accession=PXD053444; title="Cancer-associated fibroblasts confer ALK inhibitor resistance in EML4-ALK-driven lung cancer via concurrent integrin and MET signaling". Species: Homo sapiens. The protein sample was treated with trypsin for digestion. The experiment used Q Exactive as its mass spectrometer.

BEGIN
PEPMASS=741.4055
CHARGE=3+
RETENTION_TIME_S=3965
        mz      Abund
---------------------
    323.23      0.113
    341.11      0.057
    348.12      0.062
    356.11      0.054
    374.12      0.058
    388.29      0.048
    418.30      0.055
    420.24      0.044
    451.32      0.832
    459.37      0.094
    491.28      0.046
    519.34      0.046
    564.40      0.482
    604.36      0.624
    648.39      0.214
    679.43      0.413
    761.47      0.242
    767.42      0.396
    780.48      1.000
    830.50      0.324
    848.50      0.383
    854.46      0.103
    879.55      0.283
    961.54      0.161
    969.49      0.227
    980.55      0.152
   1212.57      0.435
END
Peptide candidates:
1. [TMTpro]-DAIYSDSSSLVTDLK[TMTpro]	very high, 99%
Modifications: a TMTpro tag on the N-terminus and a TMTpro tag on K15
Elemental formula: C85[13C]14H162N18[15N]4O34
Monoisotopic mass: 2221.1975 Da
Matched intensity: 70%
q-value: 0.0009
Source protein: E3 ubiquitin-protein ligase MYCBP2 (MYCBP2, O75592)
Position in protein: 665-679
Residues the ladder does not order: S7-L10
Peak assignments: 420.24 is b1, 451.32 is y1, 491.28 is b2, 564.40 is y2, 604.36 is b3, 679.43 is y3, 767.42 is b4, 780.48 is y4, 854.46 is b5, 879.55 is y5, 969.49 is b6, 1212.57 is b9-H2O